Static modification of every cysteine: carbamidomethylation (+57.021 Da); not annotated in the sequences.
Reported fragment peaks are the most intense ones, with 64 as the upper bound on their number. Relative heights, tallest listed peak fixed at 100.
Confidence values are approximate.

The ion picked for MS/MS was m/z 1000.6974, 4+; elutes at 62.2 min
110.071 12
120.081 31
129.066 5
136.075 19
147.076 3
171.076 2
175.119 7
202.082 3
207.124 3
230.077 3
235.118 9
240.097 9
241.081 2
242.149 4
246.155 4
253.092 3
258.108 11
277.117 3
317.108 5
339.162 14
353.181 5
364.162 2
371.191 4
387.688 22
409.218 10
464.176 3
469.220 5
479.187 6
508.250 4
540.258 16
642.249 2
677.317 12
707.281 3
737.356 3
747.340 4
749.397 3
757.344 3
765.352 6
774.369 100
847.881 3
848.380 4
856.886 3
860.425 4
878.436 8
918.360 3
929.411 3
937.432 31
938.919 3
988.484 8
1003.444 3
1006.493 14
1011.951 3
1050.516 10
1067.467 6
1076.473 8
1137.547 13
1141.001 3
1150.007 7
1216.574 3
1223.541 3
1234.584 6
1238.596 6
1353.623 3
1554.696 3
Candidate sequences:
#1 EQLQEHLQPMPEHDYFEFFSNDTSLYPHMYAR (confidence 99%)
Modifications: none; Chemical formula: C181H251N45O55S2; Precursor mass error: -1.6 ppm; Matched intensity: 96%; Bonds covered: 22 of 31; Protein match: Regulator of nonsense transcripts 3B (UPF3B, Q9BZI7); Position in protein: 65-96
Marked peaks:
y1: 175.119
y2: 246.155
y3: 409.218
y4: 540.258
y5: 677.317
y5++: 339.162
y6: 774.369
y6++: 387.688
y7: 937.432
y7++: 469.220
y8: 1050.516
y9: 1137.547
y10: 1238.596
y11: 1353.623
y13: 1554.696
b2: 258.108
b3: 371.191
b6: 765.352
b7: 878.436
b8: 1006.493
b10: 1234.584
b14++: 856.886
b16++: 1011.951
b17++: 1076.473
b18++: 1150.007
b19++: 1223.541
y6-NH3: 757.344
b2-H2O: 240.097
b2-NH3: 241.081
b3-H2O: 353.181
b6-H2O: 747.340
b7-H2O: 860.425
b8-H2O: 988.484
b10-H2O: 1216.574
b14-H2O++: 847.881
b14-NH3++: 848.380
b15-H2O++: 929.411
b16-NH3++: 1003.444
b17-H2O++: 1067.467
b18-H2O++: 1141.001
a6: 737.356
SN internal: 202.082
PH-CO internal: 207.124
ND internal: 230.077
PH internal: 235.118
QL internal: 242.149
HD internal: 253.092
FE internal: 277.117
SND internal: 317.108
PEH internal: 364.162
FSND internal: 464.176
PEHD internal: 479.187
LQEH internal: 508.250
PEHDY internal: 642.249
PMPEHD internal: 707.281
immonium H: 110.071
immonium F: 120.081
immonium Y: 136.075

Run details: Biological source: Homo sapiens. Recorded for this sample: strain: HEK293; material: cells; extract: total proteome; method: SILAC labelling; fraction: 04. Protease: trypsin. The technique used to fragment the peptides was HCD.